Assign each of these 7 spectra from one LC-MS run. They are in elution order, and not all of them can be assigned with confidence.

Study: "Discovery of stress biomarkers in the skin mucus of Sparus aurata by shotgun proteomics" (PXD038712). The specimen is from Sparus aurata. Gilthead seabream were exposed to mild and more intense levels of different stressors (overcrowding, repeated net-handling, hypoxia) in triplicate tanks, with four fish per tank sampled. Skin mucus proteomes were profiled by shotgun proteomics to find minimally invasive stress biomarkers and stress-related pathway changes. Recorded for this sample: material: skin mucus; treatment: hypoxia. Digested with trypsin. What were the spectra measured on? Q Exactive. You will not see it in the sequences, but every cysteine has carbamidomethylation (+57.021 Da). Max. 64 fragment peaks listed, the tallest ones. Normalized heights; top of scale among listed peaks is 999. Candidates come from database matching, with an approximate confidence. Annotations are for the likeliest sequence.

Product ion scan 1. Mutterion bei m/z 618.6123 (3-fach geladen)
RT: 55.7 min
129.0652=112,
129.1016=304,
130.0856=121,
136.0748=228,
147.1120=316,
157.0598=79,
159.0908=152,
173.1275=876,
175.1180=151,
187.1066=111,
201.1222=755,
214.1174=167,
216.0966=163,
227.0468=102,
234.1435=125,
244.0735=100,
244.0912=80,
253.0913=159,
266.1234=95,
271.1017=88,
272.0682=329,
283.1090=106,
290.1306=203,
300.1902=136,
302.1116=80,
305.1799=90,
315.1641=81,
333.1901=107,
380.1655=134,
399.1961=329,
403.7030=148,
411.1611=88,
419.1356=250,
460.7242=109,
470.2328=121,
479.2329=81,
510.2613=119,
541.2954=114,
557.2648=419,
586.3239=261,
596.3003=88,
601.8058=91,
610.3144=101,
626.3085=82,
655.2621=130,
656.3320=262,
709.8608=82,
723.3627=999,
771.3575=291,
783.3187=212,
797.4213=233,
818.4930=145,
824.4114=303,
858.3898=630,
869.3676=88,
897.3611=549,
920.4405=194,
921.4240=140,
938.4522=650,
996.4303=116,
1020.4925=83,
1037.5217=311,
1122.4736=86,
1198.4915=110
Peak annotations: 129.1016: y1-H2O, 130.0856: y1-NH3, 147.1120: y1, 244.0735: a2, 272.0682: b2, 380.1655: internal-HQN, 399.1961: y3, 411.1611: internal-SAHD, 419.1356: b3, 470.2328: y4, 479.2329: y9²⁺, 557.2648: y5, 655.2621: b5, 656.3320: y6, 771.3575: y7, 783.3187: b6, 858.3898: y8, 869.3676: a7, 897.3611: b7, 996.4303: b8, 1198.4915: b10
Candidate peptides:
1. CQ[Ammonia-loss]FVHQNVSDVSAHDK - 0.75
2. other - 0.25

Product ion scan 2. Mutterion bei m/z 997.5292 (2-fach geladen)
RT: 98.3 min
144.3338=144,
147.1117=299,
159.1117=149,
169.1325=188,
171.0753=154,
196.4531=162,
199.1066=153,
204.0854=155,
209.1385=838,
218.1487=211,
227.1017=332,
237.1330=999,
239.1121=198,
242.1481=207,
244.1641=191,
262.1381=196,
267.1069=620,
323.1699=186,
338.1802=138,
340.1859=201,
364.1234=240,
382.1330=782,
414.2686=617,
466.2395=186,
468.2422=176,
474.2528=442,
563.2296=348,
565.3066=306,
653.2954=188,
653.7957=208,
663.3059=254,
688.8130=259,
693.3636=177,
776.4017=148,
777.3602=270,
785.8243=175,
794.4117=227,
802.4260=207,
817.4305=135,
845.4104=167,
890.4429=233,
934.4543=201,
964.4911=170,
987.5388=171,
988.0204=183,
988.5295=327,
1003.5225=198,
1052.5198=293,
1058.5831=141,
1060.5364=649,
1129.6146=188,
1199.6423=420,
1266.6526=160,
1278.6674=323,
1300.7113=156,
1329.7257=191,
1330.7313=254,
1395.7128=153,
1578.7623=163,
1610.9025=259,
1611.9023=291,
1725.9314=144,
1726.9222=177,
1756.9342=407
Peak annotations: 147.1117: y1, 218.1487: y2, 239.1121: a2, 242.1481: internal-AGL, 267.1069: b2, 364.1234: b3-H2O, 382.1330: b3, 414.2686: y4, 565.3066: y12²⁺, 663.3059: b6, 817.4305: y8, 845.4104: b8-H2O, 934.4543: b9, 987.5388: y10, 1058.5831: y11, 1129.6146: y12, 1329.7257: y14, 1330.7313: y14+i, 1578.7623: b16, 1610.9025: y17, 1611.9023: y17+i, 1725.9314: y18, 1726.9222: y18+i
Candidate peptides:
1. HEDPALSLAAGLTSSQPVAK isolated at M+2 - 0.99
Chemical formula: C86H142N24O30
Calculated mass: 1991.0324 Da
Matched intensity: 36%

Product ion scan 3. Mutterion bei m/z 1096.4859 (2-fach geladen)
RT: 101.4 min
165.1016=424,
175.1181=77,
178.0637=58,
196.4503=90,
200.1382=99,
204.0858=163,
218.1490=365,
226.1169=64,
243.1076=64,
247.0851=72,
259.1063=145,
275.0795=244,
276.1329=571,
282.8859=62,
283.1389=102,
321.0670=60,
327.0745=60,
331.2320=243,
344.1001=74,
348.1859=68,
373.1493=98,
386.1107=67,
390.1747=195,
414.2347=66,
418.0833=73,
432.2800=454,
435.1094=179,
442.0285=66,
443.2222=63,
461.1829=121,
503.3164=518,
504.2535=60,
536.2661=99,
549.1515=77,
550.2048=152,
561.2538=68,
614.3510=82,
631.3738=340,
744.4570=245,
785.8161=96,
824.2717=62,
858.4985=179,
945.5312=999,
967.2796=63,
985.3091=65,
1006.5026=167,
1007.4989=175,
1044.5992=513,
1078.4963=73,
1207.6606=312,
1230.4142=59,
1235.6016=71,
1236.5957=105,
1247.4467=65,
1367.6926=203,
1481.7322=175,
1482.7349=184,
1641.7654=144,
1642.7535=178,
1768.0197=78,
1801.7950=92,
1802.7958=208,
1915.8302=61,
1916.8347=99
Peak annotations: 200.1382: y2-H2O, 218.1490: y2, 243.1076: internal-QN, 247.0851: internal-NC-CO, 259.1063: b2-NH3, 275.0795: internal-NC, 276.1329: b2, 321.0670: internal-CC, 331.2320: y3, 373.1493: b3-NH3, 390.1747: b3, 414.2347: internal-VSNL, 432.2800: y4, 435.1094: internal-NCC, 443.2222: internal-SNLQ, 503.3164: y5, 549.1515: internal-NCCN, 550.2048: b4, 614.3510: y6-NH3, 631.3738: y6, 744.4570: y7, 824.2717: b6, 858.4985: y8, 945.5312: y9, 967.2796: b7-NH3, 1044.5992: y10, 1207.6606: y11, 1367.6926: y12, 1481.7322: y13, 1482.7349: y13+i, 1641.7654: y14, 1801.7950: y15, 1802.7958: y15+i, 1915.8302: y16, 1916.8347: y16+i
Candidate peptides:
1. FQNCCNCYVSNLQATLAK isolated at M+1 - 0.90
Chemical formula: C91H143N27O30S3
Calculated mass: 2189.9656 Da
Matched intensity: 72%

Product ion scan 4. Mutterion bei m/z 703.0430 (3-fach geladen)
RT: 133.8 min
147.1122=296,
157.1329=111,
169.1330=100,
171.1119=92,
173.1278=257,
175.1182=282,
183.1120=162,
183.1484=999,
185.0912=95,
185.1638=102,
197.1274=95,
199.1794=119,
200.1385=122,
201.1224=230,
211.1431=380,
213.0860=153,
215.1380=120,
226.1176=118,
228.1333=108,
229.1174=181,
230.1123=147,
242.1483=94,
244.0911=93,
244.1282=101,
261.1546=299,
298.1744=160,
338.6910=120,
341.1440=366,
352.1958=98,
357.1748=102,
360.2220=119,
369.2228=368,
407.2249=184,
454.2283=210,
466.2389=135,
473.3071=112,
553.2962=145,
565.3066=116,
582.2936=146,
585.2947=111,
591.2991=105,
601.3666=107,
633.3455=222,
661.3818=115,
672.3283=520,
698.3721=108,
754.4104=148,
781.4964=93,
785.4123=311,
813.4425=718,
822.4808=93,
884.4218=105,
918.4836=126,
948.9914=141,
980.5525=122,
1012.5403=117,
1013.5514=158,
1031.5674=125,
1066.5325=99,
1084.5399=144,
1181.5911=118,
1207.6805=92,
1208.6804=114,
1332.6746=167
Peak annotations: 147.1122: y1, 183.1484: a2, 211.1431: b2, 242.1483: internal-LAG, 244.1282: y2-NH3, 261.1546: y2, 298.1744: b3, 338.6910: b7²⁺, 341.1440: internal-PDQ, 357.1748: internal-DQL, 360.2220: y3, 407.2249: y7²⁺, 454.2283: internal-LPDQ, 473.3071: y4, 553.2962: internal-PDQLV, 582.2936: b12-H2O²⁺, 591.2991: b12²⁺, 601.3666: y5, 813.4425: y7, 948.9914: y18²⁺, 1013.5514: y9, 1181.5911: b12, 1332.6746: y12
Candidate peptides:
1. PLSLAGHVGFDSLPDQLVNK - 0.99
Chemical formula: C95H151N25O29
Calculated mass: 2106.1110 Da
Matched intensity: 46%

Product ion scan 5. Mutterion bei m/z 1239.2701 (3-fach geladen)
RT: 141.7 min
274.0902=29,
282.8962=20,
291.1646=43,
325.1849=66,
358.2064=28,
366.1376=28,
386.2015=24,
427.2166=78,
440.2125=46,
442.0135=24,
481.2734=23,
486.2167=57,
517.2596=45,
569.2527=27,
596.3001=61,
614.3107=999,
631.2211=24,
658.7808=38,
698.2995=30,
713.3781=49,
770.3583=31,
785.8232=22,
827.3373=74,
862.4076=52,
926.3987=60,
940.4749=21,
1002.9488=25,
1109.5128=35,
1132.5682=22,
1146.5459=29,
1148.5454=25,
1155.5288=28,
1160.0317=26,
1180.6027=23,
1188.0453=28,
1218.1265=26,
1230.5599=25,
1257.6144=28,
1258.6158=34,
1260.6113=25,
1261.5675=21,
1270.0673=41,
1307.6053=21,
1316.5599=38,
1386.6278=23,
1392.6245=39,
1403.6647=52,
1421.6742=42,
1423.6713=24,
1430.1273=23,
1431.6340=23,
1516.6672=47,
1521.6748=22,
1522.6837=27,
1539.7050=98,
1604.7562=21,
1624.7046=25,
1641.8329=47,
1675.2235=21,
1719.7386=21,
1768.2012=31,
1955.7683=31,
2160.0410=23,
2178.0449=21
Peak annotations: 291.1646: y3, 325.1849: internal-PVQ, 358.2064: a4, 386.2015: b4, 427.2166: internal-VTEP, 440.2125: internal-PVQD, 481.2734: b5-H2O, 517.2596: y5, 569.2527: internal-PVQDE, 596.3001: y6-H2O, 614.3107: y6, 698.2995: internal-PVQDEE, 713.3781: y7, 770.3583: y14²⁺, 1403.6647: b15-H2O, 1421.6742: b15, 1522.6837: y14-NH3, 1539.7050: y14
Candidate peptides:
1. LGNTISTLFGGGSSEPTLNVTEPVQDEEEVPPESGK isolated at M+1 - 0.55
2. other - 0.45

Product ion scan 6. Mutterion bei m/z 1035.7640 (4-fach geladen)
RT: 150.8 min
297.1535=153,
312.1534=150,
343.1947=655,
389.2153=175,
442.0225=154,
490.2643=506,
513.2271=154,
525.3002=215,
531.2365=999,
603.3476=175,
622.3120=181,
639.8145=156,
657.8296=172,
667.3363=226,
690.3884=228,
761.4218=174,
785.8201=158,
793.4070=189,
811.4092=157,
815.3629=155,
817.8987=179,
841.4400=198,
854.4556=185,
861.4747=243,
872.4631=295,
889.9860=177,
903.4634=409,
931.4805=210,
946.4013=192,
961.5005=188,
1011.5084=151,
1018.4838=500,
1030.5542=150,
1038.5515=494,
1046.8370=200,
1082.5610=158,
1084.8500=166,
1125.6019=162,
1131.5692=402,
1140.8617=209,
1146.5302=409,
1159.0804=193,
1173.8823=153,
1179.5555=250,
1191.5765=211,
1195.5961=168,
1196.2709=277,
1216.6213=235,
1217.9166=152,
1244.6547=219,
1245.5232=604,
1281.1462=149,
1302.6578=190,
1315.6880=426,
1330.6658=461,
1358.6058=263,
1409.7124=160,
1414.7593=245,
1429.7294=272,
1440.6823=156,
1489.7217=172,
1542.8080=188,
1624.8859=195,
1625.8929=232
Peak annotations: 343.1947: b3, 389.2153: internal-LQF, 490.2643: b4, 603.3476: b5, 667.3363: y5, 861.4747: y15²⁺, 889.9860: y16²⁺, 903.4634: y7, 1018.4838: y8, 1038.5515: y19²⁺, 1131.5692: y9, 1146.5302: y32³⁺, 1179.5555: y33³⁺, 1244.6547: y10, 1315.6880: y11, 1409.7124: y26²⁺, 1414.7593: y12, 1489.7217: y27²⁺, 1624.8859: y14, 1625.8929: y14+i
Candidate peptides:
1. TLQFIVGEDGTCGANYEHAPAEGPPIVALIDHVVEYTR isolated at M+1 - 0.90
Chemical formula: C184H280N48O59S
Calculated mass: 4138.0106 Da
Matched intensity: 39%

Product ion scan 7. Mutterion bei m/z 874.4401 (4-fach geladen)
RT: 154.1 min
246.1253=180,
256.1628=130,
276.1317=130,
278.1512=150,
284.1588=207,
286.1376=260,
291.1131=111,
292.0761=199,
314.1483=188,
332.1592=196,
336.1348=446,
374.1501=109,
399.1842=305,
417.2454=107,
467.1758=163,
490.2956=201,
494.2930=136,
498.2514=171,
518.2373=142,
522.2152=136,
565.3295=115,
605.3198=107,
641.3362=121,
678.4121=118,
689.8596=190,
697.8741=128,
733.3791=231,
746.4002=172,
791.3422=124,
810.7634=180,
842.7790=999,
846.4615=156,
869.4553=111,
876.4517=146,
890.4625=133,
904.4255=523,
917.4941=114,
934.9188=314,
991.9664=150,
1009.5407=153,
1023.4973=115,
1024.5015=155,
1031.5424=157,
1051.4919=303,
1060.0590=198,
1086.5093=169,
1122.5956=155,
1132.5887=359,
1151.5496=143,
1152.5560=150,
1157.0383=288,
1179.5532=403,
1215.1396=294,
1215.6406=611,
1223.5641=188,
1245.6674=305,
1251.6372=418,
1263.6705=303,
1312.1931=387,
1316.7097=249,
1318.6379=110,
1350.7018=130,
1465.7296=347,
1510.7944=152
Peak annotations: 336.1348: b3, 467.1758: b4, 490.2956: y4, 605.3198: y5, 733.3791: y6, 842.7790: y24³⁺, 846.4615: y7, 917.4941: y8, 1009.5407: y19²⁺, 1031.5424: y9, 1060.0590: y20²⁺, 1132.5887: y10, 1215.1396: y23²⁺, 1215.6406: y23²⁺+i, 1223.5641: b23-NH3²⁺, 1245.6674: y11, 1263.6705: y24²⁺, 1312.1931: y25²⁺, 1316.7097: y12, 1510.7944: y14
Candidate peptides:
1. GMFMMCIPPPNVTGSLHLGHALTNAIQDTLTR isolated at M+1 - 0.99
Chemical formula: C151H245N43O44S4
Calculated mass: 3492.7138 Da
Matched intensity: 41%